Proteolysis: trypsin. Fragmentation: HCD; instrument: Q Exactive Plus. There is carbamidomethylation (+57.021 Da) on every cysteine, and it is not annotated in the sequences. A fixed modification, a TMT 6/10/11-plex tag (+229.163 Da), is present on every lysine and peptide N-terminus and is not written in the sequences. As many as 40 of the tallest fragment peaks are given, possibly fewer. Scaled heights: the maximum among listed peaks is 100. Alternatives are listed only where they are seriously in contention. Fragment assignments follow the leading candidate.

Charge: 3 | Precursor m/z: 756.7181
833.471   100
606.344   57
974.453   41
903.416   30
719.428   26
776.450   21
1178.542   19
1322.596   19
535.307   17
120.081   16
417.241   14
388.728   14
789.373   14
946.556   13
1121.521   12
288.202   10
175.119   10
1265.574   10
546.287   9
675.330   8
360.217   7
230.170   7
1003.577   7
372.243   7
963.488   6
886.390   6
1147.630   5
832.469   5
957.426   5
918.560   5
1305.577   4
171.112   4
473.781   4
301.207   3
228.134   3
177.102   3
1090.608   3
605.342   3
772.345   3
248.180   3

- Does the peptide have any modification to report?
  No, none.

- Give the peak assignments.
  y1 +R 175.119, y2 +L 288.202, y3 +E 417.241, y4 +E 546.287, y5 +E 675.330, y6 +N 789.373, y7 +N 903.416, y8 +A 974.453, y9 +F 1121.521, y10 +G 1178.542, y11 +S 1265.574, y12 +G 1322.596, b1 +A 301.207, b2 +A 372.243, b3 +Y 535.307, b4 +A 606.344, b5 +L 719.428, b6 +G 776.450, b7 +G 833.471, b8 +L 946.556, b9 +G 1003.577, b10 +S 1090.608, b11 +G 1147.630, y6-NH3 772.345, y7-NH3 886.390, y8-NH3 957.426, y12-NH3 1305.577, a8 918.560, int LG 171.112, int LGG 228.134, Imm-F 120.081, cleaved tag 230.170

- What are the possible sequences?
  AAYALGGLGSGFANNEEELR
Confidence: 0.99